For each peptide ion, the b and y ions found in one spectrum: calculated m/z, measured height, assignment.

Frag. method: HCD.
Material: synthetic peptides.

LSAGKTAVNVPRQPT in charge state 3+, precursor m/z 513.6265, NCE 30
Mz 120.0655 | height 6 | assignment y1
Mz 201.1234 | height 12 | assignment b2
Mz 217.1183 | height 8 | assignment y2
Mz 299.6690 | height 15 | assignment y5²⁺
Mz 364.7187 | height 2 | assignment b8²⁺
Mz 421.7402 | height 5 | assignment b9²⁺
Mz 457.2769 | height 3 | assignment b5
Mz 501.2780 | height 3 | assignment y4
Mz 597.8513 | height 2 | assignment b12²⁺
Mz 598.3307 | height 100 | assignment y5
Mz 605.8488 | height 2 | assignment y11²⁺
Mz 629.3617 | height 4 | assignment b7
Mz 634.3595 | height 4 | assignment y12²⁺
Mz 661.8806 | height 7 | assignment b13²⁺
Mz 669.8781 | height 12 | assignment y13²⁺
Mz 697.3992 | height 6 | assignment y6
Mz 713.3940 | height 22 | assignment y14²⁺
Mz 728.4301 | height 7 | assignment b8
Mz 811.4421 | height 12 | assignment y7
Mz 842.4730 | height 18 | assignment b9
Mz 910.5105 | height 4 | assignment y8
Mz 941.5414 | height 1 | assignment b10
Mz 981.5476 | height 4 | assignment y9
Mz 1082.5953 | height 4 | assignment y10

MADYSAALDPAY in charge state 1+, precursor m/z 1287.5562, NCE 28
Mz 203.0849 | height 7 | assignment b2
Mz 253.1183 | height 6 | assignment y2
Mz 318.1118 | height 48 | assignment b3
Mz 350.1711 | height 100 | assignment y3
Mz 465.1980 | height 31 | assignment y4
Mz 481.1751 | height 21 | assignment b4
Mz 568.2072 | height 34 | assignment b5
Mz 639.2443 | height 58 | assignment b6
Mz 710.2814 | height 90 | assignment b7
Mz 720.3563 | height 7 | assignment y7
Mz 823.3655 | height 39 | assignment b8
Mz 938.3924 | height 46 | assignment b9
Mz 1035.4452 | height 2 | assignment b10
Mz 1106.4823 | height 8 | assignment b11

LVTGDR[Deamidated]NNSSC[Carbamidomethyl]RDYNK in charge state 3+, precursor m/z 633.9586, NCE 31
Mz 147.1128 | height 7 | assignment y1
Mz 213.1598 | height 44 | assignment b2
Mz 261.1557 | height 8 | assignment y2
Mz 314.2074 | height 3 | assignment b3
Mz 424.2191 | height 14 | assignment y3
Mz 471.7085 | height 1 | assignment y7²⁺
Mz 515.2245 | height 2 | assignment y8²⁺
Mz 539.2460 | height 2 | assignment y4
Mz 572.2460 | height 4 | assignment y9²⁺
Mz 629.2675 | height 21 | assignment y10²⁺
Mz 695.3471 | height 3 | assignment y5
Mz 707.8101 | height 12 | assignment y11²⁺
Mz 765.3235 | height 6 | assignment y12²⁺
Mz 793.8342 | height 30 | assignment y13²⁺
Mz 844.3581 | height 100 | assignment y14²⁺
Mz 855.3777 | height 3 | assignment y6
Mz 893.8923 | height 9 | assignment y15²⁺
Mz 942.4098 | height 5 | assignment y7
Mz 1029.4418 | height 6 | assignment y8
Mz 1143.4847 | height 6 | assignment y9
Mz 1257.5277 | height 11 | assignment y10

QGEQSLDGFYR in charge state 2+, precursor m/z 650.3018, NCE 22
Mz 175.1190 | height 16 | assignment y1
Mz 186.0873 | height 11 | assignment b2
Mz 315.1299 | height 33 | assignment b3
Mz 338.1823 | height 33 | assignment y2
Mz 443.1885 | height 10 | assignment b4
Mz 493.2405 | height 10 | assignment y8²⁺
Mz 530.2205 | height 4 | assignment b5
Mz 542.2722 | height 60 | assignment y4
Mz 557.7618 | height 5 | assignment y9²⁺
Mz 586.2725 | height 2 | assignment y10²⁺
Mz 643.3046 | height 5 | assignment b6
Mz 657.2991 | height 100 | assignment y5
Mz 758.3315 | height 8 | assignment b7
Mz 770.3832 | height 45 | assignment y6
Mz 857.4152 | height 70 | assignment y7
Mz 962.4214 | height 2 | assignment b9
Mz 985.4738 | height 25 | assignment y8
Mz 1114.5164 | height 9 | assignment y9
Mz 1125.4847 | height 2 | assignment b10
Mz 1171.5378 | height 8 | assignment y10

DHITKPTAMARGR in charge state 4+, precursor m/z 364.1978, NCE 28
Mz 175.1190 | height 6 | assignment y1
Mz 199.1115 | height 2 | assignment b5³⁺
Mz 232.1404 | height 1 | assignment y2
Mz 253.0931 | height 46 | assignment b2
Mz 287.1571 | height 34 | assignment y8³⁺
Mz 295.6632 | height 2 | assignment y5²⁺
Mz 329.8554 | height 2 | assignment y9³⁺
Mz 331.1818 | height 21 | assignment y6²⁺
Mz 346.6899 | height 1 | assignment b6²⁺
Mz 363.5380 | height 3 | assignment y10³⁺
Mz 366.1772 | height 21 | assignment b3
Mz 381.7056 | height 51 | assignment y7²⁺
Mz 401.2326 | height 5 | assignment y11³⁺
Mz 408.2169 | height 6 | assignment b11³⁺
Mz 430.2320 | height 100 | assignment y8²⁺
Mz 446.9189 | height 4 | assignment y12³⁺
Mz 467.2249 | height 7 | assignment b4
Mz 494.2794 | height 8 | assignment y9²⁺
Mz 544.8033 | height 10 | assignment y10²⁺
Mz 661.3563 | height 1 | assignment y6

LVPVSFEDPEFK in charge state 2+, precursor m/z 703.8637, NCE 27
Mz 147.1128 | height 2 | assignment y1
Mz 213.1598 | height 7 | assignment b2
Mz 294.1812 | height 7 | assignment y2
Mz 520.2766 | height 24 | assignment y4
Mz 597.7875 | height 100 | assignment y10²⁺
Mz 635.3035 | height 3 | assignment y5
Mz 647.3217 | height 2 | assignment y11²⁺
Mz 764.3461 | height 5 | assignment y6
Mz 911.4146 | height 8 | assignment y7
Mz 998.4465 | height 51 | assignment y8
Mz 1097.5150 | height 8 | assignment y9
Mz 1194.5677 | height 24 | assignment y10

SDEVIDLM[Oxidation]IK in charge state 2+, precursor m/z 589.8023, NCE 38
Mz 147.1128 | height 9 | assignment y1
Mz 203.0663 | height 100 | assignment b2
Mz 260.1969 | height 16 | assignment y2
Mz 332.1089 | height 76 | assignment b3
Mz 407.2323 | height 20 | assignment y3
Mz 431.1772 | height 7 | assignment b4
Mz 520.3163 | height 22 | assignment y4
Mz 635.3433 | height 25 | assignment y5
Mz 748.4274 | height 24 | assignment y6
Mz 847.4957 | height 6 | assignment y7
Mz 976.5383 | height 1 | assignment y8